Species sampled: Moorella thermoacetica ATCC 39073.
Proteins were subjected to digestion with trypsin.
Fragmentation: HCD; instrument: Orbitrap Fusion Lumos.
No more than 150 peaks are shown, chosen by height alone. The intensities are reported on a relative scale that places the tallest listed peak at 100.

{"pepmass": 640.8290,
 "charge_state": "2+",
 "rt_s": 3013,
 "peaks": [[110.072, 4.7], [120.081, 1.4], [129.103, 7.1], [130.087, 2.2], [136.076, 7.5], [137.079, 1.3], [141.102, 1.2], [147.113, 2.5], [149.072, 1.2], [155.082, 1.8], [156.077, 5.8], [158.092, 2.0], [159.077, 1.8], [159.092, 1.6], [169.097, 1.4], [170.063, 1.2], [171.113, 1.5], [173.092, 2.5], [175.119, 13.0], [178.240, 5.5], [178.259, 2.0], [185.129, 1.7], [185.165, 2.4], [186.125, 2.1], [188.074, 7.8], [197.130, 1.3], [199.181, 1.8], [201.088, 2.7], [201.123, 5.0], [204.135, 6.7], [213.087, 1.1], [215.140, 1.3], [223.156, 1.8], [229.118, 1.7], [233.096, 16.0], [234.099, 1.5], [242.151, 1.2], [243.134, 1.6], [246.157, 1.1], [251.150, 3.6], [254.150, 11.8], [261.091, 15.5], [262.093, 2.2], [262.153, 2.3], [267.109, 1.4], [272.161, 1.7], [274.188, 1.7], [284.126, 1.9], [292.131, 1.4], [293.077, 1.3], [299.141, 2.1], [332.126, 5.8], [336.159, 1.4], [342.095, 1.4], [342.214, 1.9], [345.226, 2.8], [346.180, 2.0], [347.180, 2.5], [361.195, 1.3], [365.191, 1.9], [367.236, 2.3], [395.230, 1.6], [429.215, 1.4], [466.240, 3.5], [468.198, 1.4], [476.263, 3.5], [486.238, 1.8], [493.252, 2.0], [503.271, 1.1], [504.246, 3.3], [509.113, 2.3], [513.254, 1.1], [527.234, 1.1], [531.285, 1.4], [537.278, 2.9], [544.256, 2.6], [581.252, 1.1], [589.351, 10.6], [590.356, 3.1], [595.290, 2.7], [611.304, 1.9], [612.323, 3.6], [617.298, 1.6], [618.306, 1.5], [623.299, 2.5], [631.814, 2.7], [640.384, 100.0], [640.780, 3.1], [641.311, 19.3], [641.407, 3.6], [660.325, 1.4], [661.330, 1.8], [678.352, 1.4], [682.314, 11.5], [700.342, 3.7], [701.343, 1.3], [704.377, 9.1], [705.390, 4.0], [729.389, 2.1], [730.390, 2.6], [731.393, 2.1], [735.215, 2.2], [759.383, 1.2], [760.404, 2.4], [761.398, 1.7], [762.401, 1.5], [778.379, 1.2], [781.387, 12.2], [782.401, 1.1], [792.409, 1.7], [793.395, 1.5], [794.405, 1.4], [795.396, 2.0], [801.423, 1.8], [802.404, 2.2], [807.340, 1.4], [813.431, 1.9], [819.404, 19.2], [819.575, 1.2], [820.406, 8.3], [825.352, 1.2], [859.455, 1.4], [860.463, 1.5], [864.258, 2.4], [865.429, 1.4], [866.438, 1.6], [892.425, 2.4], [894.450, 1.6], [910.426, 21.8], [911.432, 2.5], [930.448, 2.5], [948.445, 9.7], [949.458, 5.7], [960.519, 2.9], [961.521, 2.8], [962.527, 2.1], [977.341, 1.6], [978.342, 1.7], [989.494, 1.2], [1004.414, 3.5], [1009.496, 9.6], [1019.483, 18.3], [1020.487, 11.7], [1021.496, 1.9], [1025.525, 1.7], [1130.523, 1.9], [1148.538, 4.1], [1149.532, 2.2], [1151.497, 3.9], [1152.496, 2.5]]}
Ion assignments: y(1) at 175.12, y(2) at 246.16, y(4) at 466.24, y(5) at 595.29, y(6) at 682.31, y(7) at 781.39, y(8) at 910.43, y(9) at 1009.50, y(11)++ at 612.32, b(2) at 159.08, b(3) at 272.16, y(1)-NH3 at 158.09, y(8)-H2O at 892.43, b(3)-H2O at 254.15, precursor-H2O++ at 631.81, int(GYA) at 292.13, immonium Y at 136.08, immonium Y iso1 at 137.08, y(8) iso1 at 911.43
Candidate sequences:
- GTLVEVSEGYAR: 0.99
Elemental formula: C55H89N15O20 | Calculated mass: 1279.6408 Da | Backbone bonds with an ion: 10 of 11 | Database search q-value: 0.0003 | Precursor neutral mass: 1279.643 Da | Residues whose order the peaks leave open: G9-Y10